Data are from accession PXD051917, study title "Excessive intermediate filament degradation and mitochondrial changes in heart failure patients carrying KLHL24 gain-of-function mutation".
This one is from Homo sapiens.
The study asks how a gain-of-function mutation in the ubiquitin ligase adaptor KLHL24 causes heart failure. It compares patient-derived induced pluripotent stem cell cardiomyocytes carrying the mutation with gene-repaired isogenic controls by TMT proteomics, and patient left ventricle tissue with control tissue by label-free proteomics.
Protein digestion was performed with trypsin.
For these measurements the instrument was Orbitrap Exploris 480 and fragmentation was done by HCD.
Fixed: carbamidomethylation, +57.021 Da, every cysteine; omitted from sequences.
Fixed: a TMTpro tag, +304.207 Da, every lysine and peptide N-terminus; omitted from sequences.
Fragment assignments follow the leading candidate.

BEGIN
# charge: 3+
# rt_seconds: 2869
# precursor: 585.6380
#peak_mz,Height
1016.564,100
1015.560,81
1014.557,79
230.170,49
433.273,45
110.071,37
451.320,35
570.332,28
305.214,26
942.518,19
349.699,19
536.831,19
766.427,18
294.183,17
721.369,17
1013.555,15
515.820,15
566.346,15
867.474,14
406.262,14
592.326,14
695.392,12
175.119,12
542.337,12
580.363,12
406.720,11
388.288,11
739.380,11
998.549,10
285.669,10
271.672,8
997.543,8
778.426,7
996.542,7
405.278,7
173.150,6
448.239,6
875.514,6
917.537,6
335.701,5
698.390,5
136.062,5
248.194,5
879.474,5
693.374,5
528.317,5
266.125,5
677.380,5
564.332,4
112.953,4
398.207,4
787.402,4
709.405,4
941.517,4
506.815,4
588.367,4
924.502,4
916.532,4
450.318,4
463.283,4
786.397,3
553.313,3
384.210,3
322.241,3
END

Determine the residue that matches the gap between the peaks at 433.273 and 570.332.
Gap of 137.059 observed, consistent with residue mass 137.059 for histidine (H).

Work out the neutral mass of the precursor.
The value is 1753.892 Da, the product of (m/z − 1.00728) and 3.

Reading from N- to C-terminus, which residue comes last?
It is lysine (K).

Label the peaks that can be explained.
imm(H) 110.071
b2++ 285.669
intact tag 305.214
b3++ 349.699
b4-NH3++ 398.207
a1+ 405.278
b4++ 406.720
b1+ 433.273
b5-H2O++ 448.239
y1+ 451.320
a2+ 542.337
y2+ 566.346
b2+ 570.332
y3-H2O+ 677.380
y3+ 695.392
b3+ 698.390
y4-CH4SO+ 778.426
y5-CH4SO+ 879.474

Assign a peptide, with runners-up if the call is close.
QHQNTM(ox)EDK
ID confidence: very strong, 99%

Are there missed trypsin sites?
No.

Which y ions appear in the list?
y1, y2 and y3.

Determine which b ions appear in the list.
b1, b2, b3 and b4.

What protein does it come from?
DNA-dependent protein kinase catalytic subunit (PRKDC, P78527), residues 2351 to 2359.